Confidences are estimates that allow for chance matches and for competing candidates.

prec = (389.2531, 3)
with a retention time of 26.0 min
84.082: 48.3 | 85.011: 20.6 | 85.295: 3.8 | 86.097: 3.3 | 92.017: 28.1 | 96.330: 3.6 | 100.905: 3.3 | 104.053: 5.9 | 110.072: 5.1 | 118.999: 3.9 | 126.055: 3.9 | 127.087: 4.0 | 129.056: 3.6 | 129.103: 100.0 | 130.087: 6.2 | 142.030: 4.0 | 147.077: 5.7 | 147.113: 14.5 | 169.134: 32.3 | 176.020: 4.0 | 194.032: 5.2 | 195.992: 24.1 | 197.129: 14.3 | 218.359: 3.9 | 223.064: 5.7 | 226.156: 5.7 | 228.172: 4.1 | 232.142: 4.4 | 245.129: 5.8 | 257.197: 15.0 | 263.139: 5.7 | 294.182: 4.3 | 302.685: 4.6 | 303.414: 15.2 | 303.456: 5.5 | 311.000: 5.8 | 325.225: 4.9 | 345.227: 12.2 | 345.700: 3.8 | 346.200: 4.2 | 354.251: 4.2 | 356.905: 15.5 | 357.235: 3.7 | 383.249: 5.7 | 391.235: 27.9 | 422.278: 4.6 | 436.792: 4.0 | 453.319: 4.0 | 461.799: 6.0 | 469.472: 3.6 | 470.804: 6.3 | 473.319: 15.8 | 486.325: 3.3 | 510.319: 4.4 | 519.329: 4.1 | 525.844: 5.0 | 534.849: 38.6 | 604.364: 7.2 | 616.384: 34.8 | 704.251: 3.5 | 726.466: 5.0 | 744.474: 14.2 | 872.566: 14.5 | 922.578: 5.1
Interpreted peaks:
84.08  imm(K-NH3)
129.10  y1-H2O
130.09  y1-NH3
147.11  y1
294.18  b3
325.23  internal PVK
354.25  internal KKP
356.91  y9+++
383.25  parent-H2O+++
391.24  y3
422.28  b4
436.79  b8++
453.32  internal PVKK
486.33  y8++
510.32  b9++
519.33  y4
534.85  y9++
616.38  y5
744.47  y6
872.57  b8
Assignment: PPVKKPKPFK (prob. 99%)
Molecular formula: C58H96N14O11; Mass error: -0.7 ppm; Bond coverage: 9 of 9; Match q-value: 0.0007

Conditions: Sampled organism(s): Drosophila virilis. Sample conditions: treatment: FLAG pull-down of MSL2vir-FLAG; extract: anti-FLAG affinity purification, on-bead tryptic digest. Proteins were proteolysed with trypsin. The mass spectrometer used was Q Exactive HF, with HCD as the fragmentation method.